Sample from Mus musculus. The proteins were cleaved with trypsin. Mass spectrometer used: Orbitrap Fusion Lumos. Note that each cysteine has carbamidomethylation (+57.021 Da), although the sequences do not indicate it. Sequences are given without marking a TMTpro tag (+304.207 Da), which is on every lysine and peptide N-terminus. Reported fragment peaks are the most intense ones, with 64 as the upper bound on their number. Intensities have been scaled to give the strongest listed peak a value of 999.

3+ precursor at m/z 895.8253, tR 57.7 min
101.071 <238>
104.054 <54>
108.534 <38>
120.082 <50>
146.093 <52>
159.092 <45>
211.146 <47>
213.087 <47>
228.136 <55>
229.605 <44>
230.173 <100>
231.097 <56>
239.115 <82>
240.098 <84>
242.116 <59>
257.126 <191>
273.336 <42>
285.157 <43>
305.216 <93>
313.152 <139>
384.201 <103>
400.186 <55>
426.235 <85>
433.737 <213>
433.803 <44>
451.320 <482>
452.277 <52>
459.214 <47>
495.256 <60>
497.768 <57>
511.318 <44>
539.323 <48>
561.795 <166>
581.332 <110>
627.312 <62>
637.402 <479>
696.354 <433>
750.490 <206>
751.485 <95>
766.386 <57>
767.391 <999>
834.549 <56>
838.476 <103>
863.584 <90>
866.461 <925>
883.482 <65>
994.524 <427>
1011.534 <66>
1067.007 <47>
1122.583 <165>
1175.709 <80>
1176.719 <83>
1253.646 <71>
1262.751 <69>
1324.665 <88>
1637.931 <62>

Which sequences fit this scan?
FEDAVQQMAVSPSGALLWK
Probability correct: 0.99
Other possibilities: nothing close

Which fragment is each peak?
immonium Q: 101.071
immonium M: 104.054
immonium F: 120.082
immonium W: 159.092
internal VQ: 228.136
internal PSG: 242.116
internal QQ: 257.126
whole tag: 305.216
internal PSGA: 313.152
internal PSGAL: 426.235
y1: 451.320
b1: 452.277
internal PSGALL: 539.323
b2: 581.332
y2: 637.402
b3: 696.354
y3: 750.490
b4: 767.391
y4: 863.584
b5: 866.461
b6: 994.524
b7: 1122.583
y8: 1175.709
y8 isotope: 1176.719
b8: 1253.646
y9: 1262.751
b9: 1324.665

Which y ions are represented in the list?
y1, y2, y3, y4, y8 and y9.

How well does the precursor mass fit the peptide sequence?
Theoretical m/z 895.8237; mass error +1.8 ppm.

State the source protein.
MKIAA0297 protein (Tecpr2, Q6ZQE1), residues 868 to 886.

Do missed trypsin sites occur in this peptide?
No site was missed.